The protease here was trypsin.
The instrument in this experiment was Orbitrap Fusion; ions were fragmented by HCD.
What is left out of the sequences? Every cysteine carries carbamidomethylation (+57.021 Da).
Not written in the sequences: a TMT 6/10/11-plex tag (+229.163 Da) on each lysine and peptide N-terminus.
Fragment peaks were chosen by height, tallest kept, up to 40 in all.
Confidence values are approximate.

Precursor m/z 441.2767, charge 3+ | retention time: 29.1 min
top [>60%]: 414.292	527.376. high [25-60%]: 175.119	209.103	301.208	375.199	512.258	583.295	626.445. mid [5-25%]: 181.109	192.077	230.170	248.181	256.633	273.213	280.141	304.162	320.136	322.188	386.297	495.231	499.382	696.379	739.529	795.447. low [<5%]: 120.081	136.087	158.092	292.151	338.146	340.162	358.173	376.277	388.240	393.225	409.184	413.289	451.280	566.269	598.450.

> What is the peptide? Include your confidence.
ALIVLAHAER
Assignment confidence: 99%

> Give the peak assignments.
y1 at 175.119, y2 at 304.162, y3 at 375.199, y4 at 512.258, y4++ at 256.633, y5 at 583.295, y5++ at 292.151, y6 at 696.379, y7 at 795.447, b1 at 301.208, b2 at 414.292, b3 at 527.376, b4 at 626.445, b5 at 739.529, y1-NH3 at 158.092, y3-NH3 at 358.173, y4-NH3 at 495.231, y5-NH3 at 566.269, a1 at 273.213, a2 at 386.297, a3 at 499.382, a4 at 598.450, internal AH-CO at 181.109, internal AH at 209.103, internal AHA at 280.141, internal HAE-H2O at 320.136, internal LAH at 322.188, internal HAE at 338.146, internal LAHA at 393.225, internal AHAE at 409.184, intact tag at 230.170

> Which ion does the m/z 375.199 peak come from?
The ion y3 accounts for m/z 375.199: the last 3 residues (AER), charge 1+.